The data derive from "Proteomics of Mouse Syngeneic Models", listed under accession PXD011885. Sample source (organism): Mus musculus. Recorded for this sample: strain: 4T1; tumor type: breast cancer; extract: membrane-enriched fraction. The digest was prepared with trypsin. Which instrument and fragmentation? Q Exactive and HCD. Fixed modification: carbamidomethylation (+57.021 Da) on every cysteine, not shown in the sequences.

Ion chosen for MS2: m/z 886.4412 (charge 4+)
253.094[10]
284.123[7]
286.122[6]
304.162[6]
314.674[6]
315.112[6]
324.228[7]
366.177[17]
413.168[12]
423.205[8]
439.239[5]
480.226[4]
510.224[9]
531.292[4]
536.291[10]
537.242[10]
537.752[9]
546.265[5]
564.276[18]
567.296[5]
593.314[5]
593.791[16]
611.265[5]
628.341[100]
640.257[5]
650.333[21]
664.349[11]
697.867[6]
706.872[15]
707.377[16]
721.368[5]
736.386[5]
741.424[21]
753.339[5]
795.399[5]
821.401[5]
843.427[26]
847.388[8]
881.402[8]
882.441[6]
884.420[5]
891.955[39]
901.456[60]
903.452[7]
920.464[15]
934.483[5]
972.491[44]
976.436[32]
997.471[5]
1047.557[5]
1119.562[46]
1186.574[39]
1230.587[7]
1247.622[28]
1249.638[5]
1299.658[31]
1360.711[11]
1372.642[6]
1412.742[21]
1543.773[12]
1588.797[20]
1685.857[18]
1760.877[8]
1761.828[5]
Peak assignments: 253.094 b2, 284.123 internal PGE, 304.162 y2, 314.674 y5 2+, 315.112 internal CGP, 324.228 internal PLI, 366.177 b3, 413.168 internal PGEE, 423.205 internal PPPM, 439.239 internal PPMI, 531.292 y4, 536.291 internal PPPMI, 546.265 b5-H2O, 564.276 b5, 567.296 internal PPMIQ, 593.791 b11 2+, 611.265 internal PTPGEE, 628.341 y5, 650.333 b12 2+, 664.349 internal PPPMIQ, 697.867 b13-H2O 2+, 706.872 b13 2+, 707.377 b13 2+ M+1, 741.424 y6, 843.427 y14 2+, 847.388 b8, 891.955 y15 2+, 901.456 y7, 920.464 y16 2+, 972.491 y8, 976.436 b9, 1119.562 y9, 1186.574 b11, 1230.587 y10-NH3, 1247.622 y10, 1299.658 b12, 1360.711 y11, 1412.742 b13, 1543.773 b14, 1588.797 y13, 1685.857 y14
Ranked matches:
  DHLPTPGEEPLILMCGPPPMIQFACLPNLER [99%]
PTMs: only the fixed ones; Monoisotopic mass: 3541.7230 Da; Error: +3.6 ppm; Matched intensity: 85%; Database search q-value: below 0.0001; Protein's organism: Mus musculus; Neutral mass: 3541.736 Da; Residues whose order the peaks leave open: D1-H2, P4-T5, P6-E8, P10-L11, P19-M20, N28-L29, E30-R31